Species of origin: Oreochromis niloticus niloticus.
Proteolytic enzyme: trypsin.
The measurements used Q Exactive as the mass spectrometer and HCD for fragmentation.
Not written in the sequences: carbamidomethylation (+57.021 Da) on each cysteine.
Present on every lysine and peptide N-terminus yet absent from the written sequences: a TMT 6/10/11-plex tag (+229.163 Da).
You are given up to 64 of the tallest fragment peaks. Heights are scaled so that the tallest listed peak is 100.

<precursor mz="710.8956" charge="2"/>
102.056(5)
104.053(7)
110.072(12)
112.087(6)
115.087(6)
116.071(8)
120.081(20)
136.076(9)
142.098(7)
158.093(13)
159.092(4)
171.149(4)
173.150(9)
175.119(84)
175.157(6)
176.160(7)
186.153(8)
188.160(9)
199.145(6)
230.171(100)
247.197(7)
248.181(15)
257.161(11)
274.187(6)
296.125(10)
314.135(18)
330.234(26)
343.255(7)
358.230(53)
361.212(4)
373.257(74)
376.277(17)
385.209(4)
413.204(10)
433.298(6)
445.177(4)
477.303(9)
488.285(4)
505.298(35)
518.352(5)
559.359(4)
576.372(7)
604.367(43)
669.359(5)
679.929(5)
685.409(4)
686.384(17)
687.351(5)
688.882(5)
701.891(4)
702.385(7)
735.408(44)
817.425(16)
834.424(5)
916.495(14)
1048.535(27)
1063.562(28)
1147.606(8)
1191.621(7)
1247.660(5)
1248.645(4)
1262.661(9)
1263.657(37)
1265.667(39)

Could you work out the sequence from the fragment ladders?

Precursor (2+) at m/z 710.8956: neutral mass 1419.777 Da.

y series read C-terminus first; origin at water plus a proton (19.018):
y1 175.119: +156.101 = R
y2 274.187: +99.068 = V
y3 373.257: +99.070 = V
y4 488.285: +115.028 = D
y6 686.384: +198.099 = maybe P + T; order not shown
y7 817.425: +131.041 = M
y8 916.495: +99.070 = V
y9 1063.562: +147.067 = F
End of the y ladder to MH+: 357.22 = Q with the terminal +229.16

The b ions, taken from the N-terminus, build up from a proton (1.007):
b1 358.230: +357.223 = Q with the terminal +229.16
b2 505.298: +147.068 = F
b3 604.367: +99.069 = V
b4 735.408: +131.041 = M
b 1048.535: +313.127 = an unread stretch
b 1147.606: +99.071 = V
Beyond the last b ion, up to the whole peptide (MH+, less water): 255.17 = maybe R + V; order not shown

Sequence with mass gaps: QFVM[198.099]DVVR.

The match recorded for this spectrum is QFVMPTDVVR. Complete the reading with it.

PT weighs 198.100, for the gap of 198.099.
Its calculated mass is 1419.775 Da, and the precursor gives 1419.777.

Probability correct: 0.99
Annotated peaks: y1 (175.119) | y2 (274.187) | y3 (373.257) | y4 (488.285) | y6 (686.384) | y7 (817.425) | y8 (916.495) | y9 (1063.562) | b1 (358.230) | b2 (505.298) | b3 (604.367) | b4 (735.408) | b7 (1048.535) | b8 (1147.606) | y1-17 (158.093) | y2-17 (257.161) | y6-17 (669.359) | a1 (330.234) | a2 (477.303) | a3 (576.372) | parent-18^2+ (701.891) | parent-17^2+ (702.385) | internal-VV-28 (171.149) | internal-VV (199.145) | internal-PTD-18 (296.125) | internal-PTD (314.135) | internal-PTDV (413.204) | internal-MPTD (445.177) | immonium M (104.053) | immonium R-17 (112.087) | immonium F (120.081) | tag ion (230.171)